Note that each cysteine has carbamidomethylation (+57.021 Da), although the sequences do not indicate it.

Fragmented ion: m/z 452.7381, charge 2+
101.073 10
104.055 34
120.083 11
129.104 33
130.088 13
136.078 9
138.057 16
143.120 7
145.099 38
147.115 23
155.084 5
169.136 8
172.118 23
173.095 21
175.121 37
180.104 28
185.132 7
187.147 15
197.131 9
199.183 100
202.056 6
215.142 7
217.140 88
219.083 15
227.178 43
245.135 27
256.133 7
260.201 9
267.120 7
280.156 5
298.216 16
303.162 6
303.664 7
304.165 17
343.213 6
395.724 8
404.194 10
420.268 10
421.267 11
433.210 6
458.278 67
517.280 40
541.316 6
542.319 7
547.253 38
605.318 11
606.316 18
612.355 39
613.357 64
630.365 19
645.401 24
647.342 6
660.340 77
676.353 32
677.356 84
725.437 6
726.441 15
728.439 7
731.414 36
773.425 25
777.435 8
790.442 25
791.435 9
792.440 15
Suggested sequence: MLINEER (confidence 99%)
PTMs: none | Precursor mass error: +14.6 ppm | Intensity explained: 24% | Cleavages seen: 6 of 6 | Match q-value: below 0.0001 | Measured neutral mass: 903.462 Da | Order not fixed by the main ion series: none
Assignments: 175.121 = y1; 304.165 = y2; 433.210 = y3; 547.253 = y4; 660.340 = y5; 773.425 = y6; 245.135 = b2; 217.140 = a2; 104.055 = imm(M)
Probable second peptide in the scan: TATLLNDR (2+, m/z 452.25): 173.095 = b2; 404.194 = y3; 517.280 = y4; 630.365 = y5; 731.414 = y6

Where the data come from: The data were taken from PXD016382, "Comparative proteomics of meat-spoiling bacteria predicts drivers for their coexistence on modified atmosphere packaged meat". The sample: material: bacterial cells; medium: meat simulation medium; time: exponential growth phase. Enzyme used for proteolysis: trypsin. Measured on Q Exactive HF-X (HCD).